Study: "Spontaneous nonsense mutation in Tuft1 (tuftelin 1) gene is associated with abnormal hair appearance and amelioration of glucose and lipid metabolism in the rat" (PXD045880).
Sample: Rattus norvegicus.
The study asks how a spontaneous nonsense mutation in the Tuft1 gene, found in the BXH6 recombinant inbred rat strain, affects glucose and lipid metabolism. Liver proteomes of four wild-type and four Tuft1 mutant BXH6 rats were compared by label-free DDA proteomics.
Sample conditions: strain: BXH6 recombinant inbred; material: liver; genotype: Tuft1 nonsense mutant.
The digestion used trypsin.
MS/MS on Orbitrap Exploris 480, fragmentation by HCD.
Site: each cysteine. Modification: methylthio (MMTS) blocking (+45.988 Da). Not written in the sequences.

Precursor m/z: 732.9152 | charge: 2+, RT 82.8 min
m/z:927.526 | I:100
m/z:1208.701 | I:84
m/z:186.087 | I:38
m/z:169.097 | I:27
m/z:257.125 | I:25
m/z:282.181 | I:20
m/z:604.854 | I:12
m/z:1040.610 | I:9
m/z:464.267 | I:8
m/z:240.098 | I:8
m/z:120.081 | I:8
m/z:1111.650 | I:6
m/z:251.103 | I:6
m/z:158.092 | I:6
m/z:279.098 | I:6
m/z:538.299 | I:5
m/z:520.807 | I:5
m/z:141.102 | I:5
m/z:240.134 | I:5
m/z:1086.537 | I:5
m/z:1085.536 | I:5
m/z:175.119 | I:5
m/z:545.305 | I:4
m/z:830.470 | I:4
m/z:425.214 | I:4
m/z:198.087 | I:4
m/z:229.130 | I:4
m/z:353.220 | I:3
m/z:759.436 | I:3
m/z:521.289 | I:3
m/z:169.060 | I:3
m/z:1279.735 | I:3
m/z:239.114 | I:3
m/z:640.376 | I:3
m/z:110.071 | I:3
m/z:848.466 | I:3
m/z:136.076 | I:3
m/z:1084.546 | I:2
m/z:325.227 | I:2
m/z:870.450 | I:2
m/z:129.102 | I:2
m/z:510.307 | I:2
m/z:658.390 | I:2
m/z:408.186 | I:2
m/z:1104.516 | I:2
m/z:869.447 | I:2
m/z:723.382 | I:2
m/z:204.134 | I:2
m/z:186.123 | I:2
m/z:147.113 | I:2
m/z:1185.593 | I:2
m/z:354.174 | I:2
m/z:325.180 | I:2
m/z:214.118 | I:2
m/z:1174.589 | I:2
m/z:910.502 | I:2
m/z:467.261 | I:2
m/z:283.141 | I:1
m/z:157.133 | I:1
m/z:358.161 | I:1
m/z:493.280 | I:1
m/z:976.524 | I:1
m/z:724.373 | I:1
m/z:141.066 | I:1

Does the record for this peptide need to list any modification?
No, none to report.

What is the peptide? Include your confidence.
NAAPALPATLGALER
Posterior probability: 99%

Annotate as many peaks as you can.
141.10 internal-AP-CO; 158.09 a2; 169.06 b2-NH3; 169.10 internal-AP; 175.12 y1; 186.09 b2; 229.13 a3; 239.11 b3-H2O; 240.10 b3-NH3; 240.13 internal-AAP; 257.13 b3; 282.18 internal-PAL; 353.22 internal-APAL; 354.17 b4; 408.19 b5-NH3; 425.21 b5; 464.27 y9++; 510.31 a6; 520.81 y10++; 538.30 b6; 545.31 y5; 604.85 y12++; 640.38 y13++; 658.39 y6; 759.44 y7; 830.47 y8; 910.50 y9-NH3; 927.53 y9; 1040.61 y10; 1111.65 y11; 1208.70 y12; 1279.74 y13

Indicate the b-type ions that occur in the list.
b2, b3, b4, b5 and b6.

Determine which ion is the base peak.
m/z 927.526 is y9: the last 9 residues (PATLGALER), charge 1+.

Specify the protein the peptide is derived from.
procollagen galactosyltransferase (Colgalt1, A6K9X0), residues 57 to 71.

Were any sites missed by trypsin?
None were missed.